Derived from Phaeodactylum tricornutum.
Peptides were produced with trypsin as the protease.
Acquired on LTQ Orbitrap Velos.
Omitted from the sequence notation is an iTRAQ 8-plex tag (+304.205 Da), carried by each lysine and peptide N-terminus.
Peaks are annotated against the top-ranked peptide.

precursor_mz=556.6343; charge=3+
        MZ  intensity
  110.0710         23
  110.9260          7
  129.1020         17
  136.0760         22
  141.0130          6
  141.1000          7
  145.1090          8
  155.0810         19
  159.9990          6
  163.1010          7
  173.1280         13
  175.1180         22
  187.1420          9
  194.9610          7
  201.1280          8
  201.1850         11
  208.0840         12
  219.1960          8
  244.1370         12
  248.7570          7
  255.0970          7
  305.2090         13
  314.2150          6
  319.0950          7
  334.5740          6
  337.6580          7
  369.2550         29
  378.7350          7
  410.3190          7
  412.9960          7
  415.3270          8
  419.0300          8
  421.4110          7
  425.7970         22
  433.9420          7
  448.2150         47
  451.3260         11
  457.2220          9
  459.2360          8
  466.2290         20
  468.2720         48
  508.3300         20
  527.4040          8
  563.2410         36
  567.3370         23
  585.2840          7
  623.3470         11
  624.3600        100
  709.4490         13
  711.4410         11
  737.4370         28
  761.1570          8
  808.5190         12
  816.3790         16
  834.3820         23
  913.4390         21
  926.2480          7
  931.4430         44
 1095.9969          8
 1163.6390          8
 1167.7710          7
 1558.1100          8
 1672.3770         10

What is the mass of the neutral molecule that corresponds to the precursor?
A neutral mass of 1666.881 Da follows from (m/z − 1.00728) × 3.

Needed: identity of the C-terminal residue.
The residue is arginine (R).

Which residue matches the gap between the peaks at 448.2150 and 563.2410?
The interval measures 115.0260 and matches aspartate (D), residue mass 115.0269.

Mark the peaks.
136.0760: imm. Y; 155.0810: int. PG; 175.1180: y1; 244.1370: y2-H2O; 305.2090: tag ion; 448.2150: y4; 457.2220: y9-H2O++; 466.2290: y9++; 468.2720: b1; 563.2410: y5; 567.3370: b2; 624.3600: b3; 709.4490: a4; 737.4370: b4; 816.3790: y8-H2O; 834.3820: y8; 913.4390: y9-H2O; 931.4430: y9

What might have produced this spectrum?
  YVGLPGTLDGESR 99%

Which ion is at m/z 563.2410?
m/z 563.2410 is due to y5, that is, the last 5 residues (DGESR), charge 1+.

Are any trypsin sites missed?
None.

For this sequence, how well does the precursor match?
The calculated value is m/z 556.6350, and the resulting error is -1.3 ppm.